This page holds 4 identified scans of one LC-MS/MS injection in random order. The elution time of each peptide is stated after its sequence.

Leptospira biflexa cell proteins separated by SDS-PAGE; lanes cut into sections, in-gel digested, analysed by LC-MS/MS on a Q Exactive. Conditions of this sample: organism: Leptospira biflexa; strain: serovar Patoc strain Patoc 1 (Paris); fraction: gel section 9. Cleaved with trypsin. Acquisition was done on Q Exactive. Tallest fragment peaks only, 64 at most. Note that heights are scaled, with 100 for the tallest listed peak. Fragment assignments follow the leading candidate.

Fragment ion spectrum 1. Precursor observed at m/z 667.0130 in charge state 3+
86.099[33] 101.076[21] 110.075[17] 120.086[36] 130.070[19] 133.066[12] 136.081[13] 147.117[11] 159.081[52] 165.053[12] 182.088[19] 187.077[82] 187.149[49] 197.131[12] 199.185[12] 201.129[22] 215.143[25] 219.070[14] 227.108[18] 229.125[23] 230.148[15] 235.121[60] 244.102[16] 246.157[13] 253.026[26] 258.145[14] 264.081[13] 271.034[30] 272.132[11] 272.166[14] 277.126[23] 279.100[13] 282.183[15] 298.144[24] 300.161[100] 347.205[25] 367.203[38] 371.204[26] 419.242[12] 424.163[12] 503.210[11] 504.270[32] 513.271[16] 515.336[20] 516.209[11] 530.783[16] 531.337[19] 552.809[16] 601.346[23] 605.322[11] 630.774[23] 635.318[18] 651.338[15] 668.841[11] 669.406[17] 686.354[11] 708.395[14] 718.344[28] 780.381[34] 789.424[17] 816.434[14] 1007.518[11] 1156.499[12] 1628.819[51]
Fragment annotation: 86.099 is L/I immonium, 110.075 is H immonium, 120.086 is F immonium, 136.081 is Y immonium, 147.117 is y1, 159.081 is a2, 187.077 is b2, 272.166 is a3, 282.183 is internal LAP, 300.161 is b3, 367.203 is y3, 371.204 is b4, 504.270 is y4, 601.346 is b12-H2O++, 605.322 is b6, 651.338 is y5, 780.381 is y6, 1628.819 is y14
Assignment: DALAPHISAETLEFHYGK (secure)
Retention time: 78.4 min

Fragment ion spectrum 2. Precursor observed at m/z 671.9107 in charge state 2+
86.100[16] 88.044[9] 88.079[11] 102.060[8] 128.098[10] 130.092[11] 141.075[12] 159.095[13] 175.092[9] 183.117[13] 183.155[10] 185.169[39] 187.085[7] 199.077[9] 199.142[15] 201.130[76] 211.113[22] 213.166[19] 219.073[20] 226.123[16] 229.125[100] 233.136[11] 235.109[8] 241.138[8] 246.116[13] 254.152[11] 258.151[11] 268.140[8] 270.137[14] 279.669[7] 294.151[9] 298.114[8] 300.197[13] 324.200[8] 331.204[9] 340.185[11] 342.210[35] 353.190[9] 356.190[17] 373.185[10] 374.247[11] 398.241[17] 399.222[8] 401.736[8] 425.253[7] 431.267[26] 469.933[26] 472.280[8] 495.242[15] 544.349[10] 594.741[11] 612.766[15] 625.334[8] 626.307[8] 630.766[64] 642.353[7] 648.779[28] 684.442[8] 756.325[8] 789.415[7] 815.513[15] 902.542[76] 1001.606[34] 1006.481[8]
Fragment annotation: 86.100 is L/I immonium, 102.060 is a1, 130.092 is y1-NH3, 201.130 is a2, 211.113 is b2-H2O, 229.125 is b2, 246.116 is internal SGT, 300.197 is internal IVS, 324.200 is b3-H2O, 342.210 is b3, 374.247 is y3, 398.241 is internal LIGN, 431.267 is y4, 544.349 is y5, 815.513 is y8, 902.542 is y9, 1001.606 is y10
Assignment: EVIVSGTLIGNIK (secure)
Retention time: 81.0 min

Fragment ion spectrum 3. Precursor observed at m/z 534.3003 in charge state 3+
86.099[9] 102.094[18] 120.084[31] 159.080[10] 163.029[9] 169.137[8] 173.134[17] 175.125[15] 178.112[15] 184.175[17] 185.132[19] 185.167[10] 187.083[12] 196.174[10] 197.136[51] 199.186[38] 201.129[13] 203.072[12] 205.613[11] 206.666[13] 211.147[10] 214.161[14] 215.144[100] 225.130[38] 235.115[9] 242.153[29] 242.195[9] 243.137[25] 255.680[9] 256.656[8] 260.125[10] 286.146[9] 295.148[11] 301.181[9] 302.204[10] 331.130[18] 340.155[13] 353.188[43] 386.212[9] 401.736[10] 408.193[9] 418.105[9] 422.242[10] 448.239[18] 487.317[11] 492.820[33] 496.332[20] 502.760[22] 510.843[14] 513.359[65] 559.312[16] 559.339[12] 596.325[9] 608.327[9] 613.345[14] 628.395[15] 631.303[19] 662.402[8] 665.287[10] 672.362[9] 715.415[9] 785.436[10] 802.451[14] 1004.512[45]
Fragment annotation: 86.099 is L/I immonium, 175.125 is y1, 215.144 is a2, 225.130 is b2-H2O, 243.137 is b2, 353.188 is b3-H2O, 401.736 is y7++, 496.332 is y4-NH3, 502.760 is y9++, 513.359 is y4, 559.312 is y10++, 628.395 is y5, 715.415 is y6, 785.436 is y7-NH3, 802.451 is y7, 1004.512 is y9
Assignment: EIQLISDSSDPIKR (secure)
Retention time: 61.3 min

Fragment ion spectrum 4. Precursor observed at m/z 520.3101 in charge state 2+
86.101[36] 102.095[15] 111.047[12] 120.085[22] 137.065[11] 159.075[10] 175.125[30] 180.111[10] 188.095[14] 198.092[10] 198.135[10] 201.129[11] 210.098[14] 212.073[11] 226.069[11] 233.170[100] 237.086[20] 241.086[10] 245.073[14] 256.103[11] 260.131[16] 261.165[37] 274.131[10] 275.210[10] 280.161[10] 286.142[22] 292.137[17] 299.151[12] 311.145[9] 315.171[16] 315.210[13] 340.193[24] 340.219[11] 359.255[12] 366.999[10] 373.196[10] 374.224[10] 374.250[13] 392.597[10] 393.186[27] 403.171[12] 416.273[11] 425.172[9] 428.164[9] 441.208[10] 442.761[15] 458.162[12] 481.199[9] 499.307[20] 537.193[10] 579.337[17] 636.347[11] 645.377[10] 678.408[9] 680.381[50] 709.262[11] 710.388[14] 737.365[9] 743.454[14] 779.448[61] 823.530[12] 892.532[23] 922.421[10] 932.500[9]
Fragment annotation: 86.101 is L/I immonium, 120.085 is a1, 175.125 is y1, 233.170 is a2, 261.165 is b2, 393.186 is internal TYQ, 416.273 is y3, 579.337 is y4, 680.381 is y5, 779.448 is y6, 892.532 is y7
Assignment: FLVTYQIR (secure)
Retention time: 68.9 min